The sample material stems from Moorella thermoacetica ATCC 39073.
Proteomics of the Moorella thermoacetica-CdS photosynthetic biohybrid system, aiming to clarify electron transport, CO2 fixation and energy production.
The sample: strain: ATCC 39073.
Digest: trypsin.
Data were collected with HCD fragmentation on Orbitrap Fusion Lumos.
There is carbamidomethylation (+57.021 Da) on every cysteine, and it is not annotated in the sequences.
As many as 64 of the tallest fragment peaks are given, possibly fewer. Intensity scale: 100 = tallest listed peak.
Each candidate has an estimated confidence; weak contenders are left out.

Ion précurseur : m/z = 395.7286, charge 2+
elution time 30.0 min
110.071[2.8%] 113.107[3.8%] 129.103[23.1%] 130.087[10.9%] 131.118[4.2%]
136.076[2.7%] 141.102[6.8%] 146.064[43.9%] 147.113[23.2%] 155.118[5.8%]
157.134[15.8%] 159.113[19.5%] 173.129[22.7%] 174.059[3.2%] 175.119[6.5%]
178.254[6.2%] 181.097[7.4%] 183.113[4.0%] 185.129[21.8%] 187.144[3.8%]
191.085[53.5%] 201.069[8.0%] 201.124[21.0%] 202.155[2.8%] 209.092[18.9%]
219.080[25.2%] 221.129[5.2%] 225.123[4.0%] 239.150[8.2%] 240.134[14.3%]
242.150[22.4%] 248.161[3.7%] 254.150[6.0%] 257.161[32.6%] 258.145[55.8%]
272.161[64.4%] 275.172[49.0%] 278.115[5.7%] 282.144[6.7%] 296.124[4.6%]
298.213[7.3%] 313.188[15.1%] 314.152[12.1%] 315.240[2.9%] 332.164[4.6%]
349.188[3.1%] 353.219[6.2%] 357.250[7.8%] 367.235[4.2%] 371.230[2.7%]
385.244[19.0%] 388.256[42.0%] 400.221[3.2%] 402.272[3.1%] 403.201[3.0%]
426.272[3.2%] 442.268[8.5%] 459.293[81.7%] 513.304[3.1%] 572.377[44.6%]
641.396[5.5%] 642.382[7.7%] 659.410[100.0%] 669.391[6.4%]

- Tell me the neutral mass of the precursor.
  That works out to 789.443 Da: (m/z − 1.00728) × 2.

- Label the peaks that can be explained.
  129.10 -> y1-H2O; 130.09 -> y1-NH3; 147.11 -> y1; 157.13 -> int IA-CO; 173.13 -> int SI-CO; 183.11 -> int SI-H2O; 185.13 -> int IA; 191.09 -> a2; 201.07 -> b2-H2O; 201.12 -> int SI; 219.08 -> b2; 242.15 -> int LQ; 254.15 -> int SIA-H2O; 257.16 -> y2-H2O; 258.15 -> y2-NH3; 272.16 -> int SIA; 275.17 -> y2; 298.21 -> int IAL; 313.19 -> int ALQ; 314.15 -> b3-H2O; 332.16 -> b3; 371.23 -> y3-NH3; 385.24 -> int SIAL; 388.26 -> y3; 403.20 -> b4; 426.27 -> int IALQ; 442.27 -> y4-NH3; 459.29 -> y4; 572.38 -> y5; 641.40 -> y6-H2O; 642.38 -> y6-NH3; 659.41 -> y6

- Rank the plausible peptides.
  MSIALQK (almost certain, 99%)

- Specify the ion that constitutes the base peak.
  Assignment for m/z 659.410: y6, i.e. the last 6 residues (SIALQK), charge 1+.

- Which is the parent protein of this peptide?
  Elongation factor G (fusA, Q2RFP4), residues 422 to 428 (not unique: other genes encoding it, 1).